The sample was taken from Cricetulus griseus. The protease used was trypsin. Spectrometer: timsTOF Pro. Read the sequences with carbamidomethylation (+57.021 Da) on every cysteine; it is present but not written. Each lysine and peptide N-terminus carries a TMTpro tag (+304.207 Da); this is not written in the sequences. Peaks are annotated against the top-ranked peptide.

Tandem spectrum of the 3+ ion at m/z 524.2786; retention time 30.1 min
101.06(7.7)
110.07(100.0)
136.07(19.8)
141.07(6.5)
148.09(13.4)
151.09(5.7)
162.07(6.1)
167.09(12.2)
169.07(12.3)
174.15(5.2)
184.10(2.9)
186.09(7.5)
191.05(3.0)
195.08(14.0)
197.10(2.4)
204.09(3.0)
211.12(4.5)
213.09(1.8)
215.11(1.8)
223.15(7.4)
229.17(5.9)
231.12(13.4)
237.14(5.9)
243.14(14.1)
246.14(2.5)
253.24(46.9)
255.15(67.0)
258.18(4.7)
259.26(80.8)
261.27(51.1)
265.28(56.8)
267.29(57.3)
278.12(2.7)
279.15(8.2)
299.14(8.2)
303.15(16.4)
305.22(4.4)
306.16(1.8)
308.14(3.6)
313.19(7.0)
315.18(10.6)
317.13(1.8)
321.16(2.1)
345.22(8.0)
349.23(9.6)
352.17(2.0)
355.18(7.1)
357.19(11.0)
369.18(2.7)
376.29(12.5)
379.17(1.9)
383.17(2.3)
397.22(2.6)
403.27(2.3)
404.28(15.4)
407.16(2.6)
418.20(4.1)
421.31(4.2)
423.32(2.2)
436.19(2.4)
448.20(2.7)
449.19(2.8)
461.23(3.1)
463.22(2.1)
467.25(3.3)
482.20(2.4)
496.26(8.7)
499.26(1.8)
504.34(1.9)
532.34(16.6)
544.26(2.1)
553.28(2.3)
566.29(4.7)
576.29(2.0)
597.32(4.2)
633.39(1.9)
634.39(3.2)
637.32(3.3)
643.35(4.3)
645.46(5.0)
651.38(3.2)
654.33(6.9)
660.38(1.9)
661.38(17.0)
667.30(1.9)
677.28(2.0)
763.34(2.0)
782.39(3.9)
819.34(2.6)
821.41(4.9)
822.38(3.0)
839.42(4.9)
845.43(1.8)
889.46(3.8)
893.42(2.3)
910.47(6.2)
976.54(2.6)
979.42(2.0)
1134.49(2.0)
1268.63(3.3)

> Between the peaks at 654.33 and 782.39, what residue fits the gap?
The distance between the peaks is 128.06, which fits the residue mass of glutamine (Q), 128.06.

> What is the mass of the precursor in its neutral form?
Take the m/z, subtract 1.00728, multiply what remains by 3, and you get 1569.814 Da.

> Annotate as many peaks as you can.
[(496.26, "y4"), (654.33, "y6 +GT"), (782.39, "y7 +Q"), (839.42, "y8 +G"), (404.28, "b1 +V"), (532.34, "b2 +Q"), (661.38, "b3 +E"), (822.38, "y8-NH3"), (893.42, "y9-NH3"), (376.29, "a1"), (504.34, "a2"), (633.39, "a3"), (383.17, "GTHS internal"), (110.07, "immonium H")]

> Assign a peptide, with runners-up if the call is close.
VQEAGQGTHSPR [99%]

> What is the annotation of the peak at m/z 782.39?
That's y7 at m/z 782.39, in other words the last 7 residues (QGTHSPR), charge 1+.

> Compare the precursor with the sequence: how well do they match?
With a calculated m/z of 524.2801, the error comes to -2.8 ppm.

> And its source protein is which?
Glutamyl-tRNA(Gln) amidotransferase subunit C, mitochondrial (LOC100762845, A0A9J7GUK7), residues 75 to 86; it is shared, with other genes numbering 1.